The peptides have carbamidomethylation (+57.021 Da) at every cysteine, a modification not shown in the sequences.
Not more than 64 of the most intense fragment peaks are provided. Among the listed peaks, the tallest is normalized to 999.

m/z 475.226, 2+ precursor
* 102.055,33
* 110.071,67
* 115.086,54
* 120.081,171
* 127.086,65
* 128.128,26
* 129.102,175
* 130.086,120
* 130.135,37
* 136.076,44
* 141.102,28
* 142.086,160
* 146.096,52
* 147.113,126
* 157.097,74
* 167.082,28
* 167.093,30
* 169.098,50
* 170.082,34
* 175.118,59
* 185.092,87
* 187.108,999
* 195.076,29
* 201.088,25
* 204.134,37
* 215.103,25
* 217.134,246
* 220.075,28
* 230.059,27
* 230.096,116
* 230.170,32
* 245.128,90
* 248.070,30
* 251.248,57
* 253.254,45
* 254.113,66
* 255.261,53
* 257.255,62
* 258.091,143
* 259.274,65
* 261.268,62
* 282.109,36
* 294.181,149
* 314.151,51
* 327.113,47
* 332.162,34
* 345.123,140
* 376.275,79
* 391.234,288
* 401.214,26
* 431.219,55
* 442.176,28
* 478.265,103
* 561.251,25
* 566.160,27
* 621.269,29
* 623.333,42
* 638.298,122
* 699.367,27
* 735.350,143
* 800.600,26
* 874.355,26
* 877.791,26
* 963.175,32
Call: DVPCSPFK (99%)
Calculated mass: 948.4375 Da
Share of listed intensity explained: 68%
Protein: Calponin-homology (CH) domain-containing protein (MGAL_10B092334B, A0A8B6CEG0)
Taxon: Mytilus galloprovincialis
Order taken from the database: D1-V2
Marked peaks: 147.113 y1, 294.181 y2, 391.234 y3, 478.265 y4, 638.298 y5, 735.350 y6, 215.103 b2, 129.102 y1-H2O, 130.086 y1-NH3, 621.269 y5-NH3, 187.108 a2, 157.097 internal SP-CO, 167.082 internal SP-H2O, 185.092 internal SP, 217.134 internal PF-CO, 220.075 internal CS-CO, 230.059 internal CS-H2O, 230.096 internal PC-CO, 245.128 internal PF, 248.070 internal CS, 258.091 internal PC, 314.151 internal SPF-H2O, 327.113 internal PCS-H2O, 332.162 internal SPF, 345.123 internal PCS, 442.176 internal PCSP, 120.081 imm. F

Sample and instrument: Source species: Mytilus galloprovincialis. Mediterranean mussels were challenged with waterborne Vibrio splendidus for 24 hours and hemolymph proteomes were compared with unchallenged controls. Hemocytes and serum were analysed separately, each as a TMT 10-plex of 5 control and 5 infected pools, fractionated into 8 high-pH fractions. Recorded for this sample: run type: fraction series; material: hemocytes; tmt mix: 5 control and 5 Vibrio splendidus infected pools; fraction: high pH fraction 1. The protease used was trypsin. Acquisition instrument: LTQ Orbitrap Elite.